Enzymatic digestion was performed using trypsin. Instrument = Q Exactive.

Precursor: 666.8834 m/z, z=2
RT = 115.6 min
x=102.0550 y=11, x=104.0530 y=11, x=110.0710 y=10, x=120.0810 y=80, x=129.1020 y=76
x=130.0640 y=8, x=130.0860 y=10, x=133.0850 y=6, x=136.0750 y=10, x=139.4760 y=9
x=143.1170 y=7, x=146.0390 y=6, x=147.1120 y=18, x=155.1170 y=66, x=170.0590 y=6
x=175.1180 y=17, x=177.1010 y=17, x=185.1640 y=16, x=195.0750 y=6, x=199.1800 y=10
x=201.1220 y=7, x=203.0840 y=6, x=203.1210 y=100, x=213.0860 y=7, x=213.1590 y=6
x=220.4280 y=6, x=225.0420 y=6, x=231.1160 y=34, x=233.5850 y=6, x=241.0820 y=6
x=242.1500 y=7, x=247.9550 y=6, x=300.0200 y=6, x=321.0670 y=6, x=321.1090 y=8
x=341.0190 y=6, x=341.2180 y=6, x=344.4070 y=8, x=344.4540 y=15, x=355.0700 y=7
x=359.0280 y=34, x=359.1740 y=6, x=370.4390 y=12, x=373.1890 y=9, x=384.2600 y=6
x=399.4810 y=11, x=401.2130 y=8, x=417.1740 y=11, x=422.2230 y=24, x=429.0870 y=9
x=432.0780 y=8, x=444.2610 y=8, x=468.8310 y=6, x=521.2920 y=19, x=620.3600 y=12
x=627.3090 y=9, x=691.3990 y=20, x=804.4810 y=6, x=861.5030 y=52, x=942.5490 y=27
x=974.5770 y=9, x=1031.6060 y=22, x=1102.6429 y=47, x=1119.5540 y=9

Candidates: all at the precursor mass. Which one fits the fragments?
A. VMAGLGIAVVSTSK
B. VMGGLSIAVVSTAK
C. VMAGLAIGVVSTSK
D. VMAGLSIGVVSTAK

Answer: A

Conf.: 0.99
Fragment matches:
ion	m/z
y1	147.11
y4	422.22
y5	521.29
y6	620.36
y7	691.40
y8	804.48
y9	861.50
y10	974.58
y11	1031.61
y12	1102.64
b2	231.12
b4	359.17
y1-18	129.10
y1-17	130.09
a2	203.12
int(AGL)	242.15
int(GLGI)	341.22
int(MAGL)	373.19
immonium M	104.05